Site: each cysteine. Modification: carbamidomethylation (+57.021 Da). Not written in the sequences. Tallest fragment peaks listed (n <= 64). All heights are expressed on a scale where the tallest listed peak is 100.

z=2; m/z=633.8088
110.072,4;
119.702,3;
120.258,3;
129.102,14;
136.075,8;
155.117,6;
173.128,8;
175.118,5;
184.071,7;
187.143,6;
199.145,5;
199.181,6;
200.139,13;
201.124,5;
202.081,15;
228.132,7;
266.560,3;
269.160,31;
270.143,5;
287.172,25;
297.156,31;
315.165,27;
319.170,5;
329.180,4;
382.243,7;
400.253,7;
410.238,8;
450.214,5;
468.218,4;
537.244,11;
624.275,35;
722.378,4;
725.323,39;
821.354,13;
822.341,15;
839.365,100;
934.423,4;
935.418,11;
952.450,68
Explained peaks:
173.128 → SI-CO internal
175.118 → y1
184.071 → b3-H2O
200.139 → IN-CO internal
201.124 → SI internal
202.081 → b3
228.132 → IN internal
287.172 → a4
297.156 → b4-H2O
315.165 → b4
319.170 → y3
329.180 → INT internal
410.238 → b5-H2O
450.214 → y4
468.218 → y9-NH3^2+
537.244 → y5
624.275 → y6
725.323 → y7
821.354 → y8-H2O
822.341 → y8-NH3
839.365 → y8
935.418 → y9-NH3
952.450 → y9
First choice: GGSIINTSSMSGR [99%]
Modifications: none
Mass error: -0.3 ppm
Cleavages seen: 9 of 12
From protein: Short chain dehydrogenase (BATR1942_17935, A0ABM5M2U9)
Location: 134-146
Species: Bacillus atrophaeus
Residues the ladder does not order: G1-S3, S11-G12

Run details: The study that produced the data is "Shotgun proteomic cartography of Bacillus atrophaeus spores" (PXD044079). In terms of species, the sample is from Bacillus atrophaeus ATCC 9372. Recorded for this sample: strain: ATCC 9372; material: spores; extract: SDS-PAGE single band, trypsin digest. Peptides were produced with trypsin as the protease. The data come from Q Exactive HF.